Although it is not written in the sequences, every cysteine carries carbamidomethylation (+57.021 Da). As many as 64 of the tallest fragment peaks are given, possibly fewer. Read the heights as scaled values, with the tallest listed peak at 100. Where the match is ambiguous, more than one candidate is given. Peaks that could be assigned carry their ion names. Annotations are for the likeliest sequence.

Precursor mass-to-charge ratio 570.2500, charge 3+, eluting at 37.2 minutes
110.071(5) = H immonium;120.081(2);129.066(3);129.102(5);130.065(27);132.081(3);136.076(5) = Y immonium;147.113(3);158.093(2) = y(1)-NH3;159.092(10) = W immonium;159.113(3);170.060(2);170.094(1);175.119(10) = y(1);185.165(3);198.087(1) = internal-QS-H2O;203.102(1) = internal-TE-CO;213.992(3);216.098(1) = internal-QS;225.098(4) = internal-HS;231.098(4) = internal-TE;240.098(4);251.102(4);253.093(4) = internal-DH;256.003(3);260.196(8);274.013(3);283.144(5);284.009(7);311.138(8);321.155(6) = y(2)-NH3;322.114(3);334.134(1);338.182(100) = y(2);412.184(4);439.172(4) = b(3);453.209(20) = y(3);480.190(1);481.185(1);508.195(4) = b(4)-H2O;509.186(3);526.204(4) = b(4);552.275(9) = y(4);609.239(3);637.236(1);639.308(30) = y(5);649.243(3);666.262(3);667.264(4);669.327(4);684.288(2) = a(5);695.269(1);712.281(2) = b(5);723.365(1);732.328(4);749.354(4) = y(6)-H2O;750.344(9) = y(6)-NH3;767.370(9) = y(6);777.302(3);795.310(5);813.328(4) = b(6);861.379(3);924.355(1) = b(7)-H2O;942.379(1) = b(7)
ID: WDHSWTEQSVDYR (firm)
Modified residues: none
Calculated mass: 1707.7277 Da
Error: +0.2 ppm
Intensity explained: 63%
Bonds covered: 10 of 12
Protein: Cytokine receptor common subunit gamma (IL2RG, P31785)
Species: Homo sapiens
Measured neutral mass: 1707.728 Da

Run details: Material from Homo sapiens was analysed. Fragmented using HCD.